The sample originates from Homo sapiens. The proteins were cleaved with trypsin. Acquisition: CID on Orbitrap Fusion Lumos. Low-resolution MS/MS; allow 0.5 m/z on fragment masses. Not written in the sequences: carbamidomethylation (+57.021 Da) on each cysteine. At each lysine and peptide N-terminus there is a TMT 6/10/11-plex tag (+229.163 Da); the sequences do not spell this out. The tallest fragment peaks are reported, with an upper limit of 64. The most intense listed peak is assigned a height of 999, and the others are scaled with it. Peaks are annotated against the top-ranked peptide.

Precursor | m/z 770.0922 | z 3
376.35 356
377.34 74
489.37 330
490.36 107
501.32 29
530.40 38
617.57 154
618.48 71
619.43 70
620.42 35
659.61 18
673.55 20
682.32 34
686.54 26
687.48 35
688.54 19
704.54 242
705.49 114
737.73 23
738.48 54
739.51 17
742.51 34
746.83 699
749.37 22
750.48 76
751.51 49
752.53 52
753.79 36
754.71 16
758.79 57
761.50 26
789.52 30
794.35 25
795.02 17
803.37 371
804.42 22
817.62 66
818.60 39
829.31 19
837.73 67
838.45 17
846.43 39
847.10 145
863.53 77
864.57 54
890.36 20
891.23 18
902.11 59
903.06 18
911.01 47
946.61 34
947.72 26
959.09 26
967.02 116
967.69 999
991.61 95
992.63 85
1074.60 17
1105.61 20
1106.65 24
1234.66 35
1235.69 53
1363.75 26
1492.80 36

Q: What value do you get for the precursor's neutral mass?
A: Take the m/z, subtract 1.00728, multiply what remains by 3, and you get 2307.255 Da.

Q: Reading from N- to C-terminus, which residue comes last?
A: K, lysine.

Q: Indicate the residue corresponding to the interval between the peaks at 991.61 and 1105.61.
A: The residue mass of asparagine (N) is 114.04, which matches the gap of 114.00.

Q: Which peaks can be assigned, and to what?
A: 376.35 is y1 +K; 489.37 is y2 +L; 617.57 is y3 +Q; 704.54 is y4 +S; 817.62 is y5 +I; 946.61 is y6 +E; 1074.60 is y7 +Q; 619.43 is b3 +EFI; 750.48 is b4 +M; 863.53 is b5 +L; 991.61 is b6 +Q; 1105.61 is b7 +N; 1234.66 is b8 +E; 746.83 is b10(2+) +QE; 803.37 is b11(2+) +I; 967.02 is b14(2+) +SQL; 686.54 is y4-18; 687.48 is y4-17; 377.34 is y1 13C; 490.36 is y2 13C; 618.48 is y3 13C; 620.42 is b3 13C; 688.54 is y4-17 13C; 705.49 is y4 13C; 818.60 is y5 13C; 864.57 is b5 13C; 947.72 is y6 13C

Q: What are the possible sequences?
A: EFIMLQNEQEISQLK
Probability correct: 0.99

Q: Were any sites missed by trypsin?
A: Count: 0.

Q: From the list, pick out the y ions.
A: y1, y2, y3, y4, y5, y6 and y7.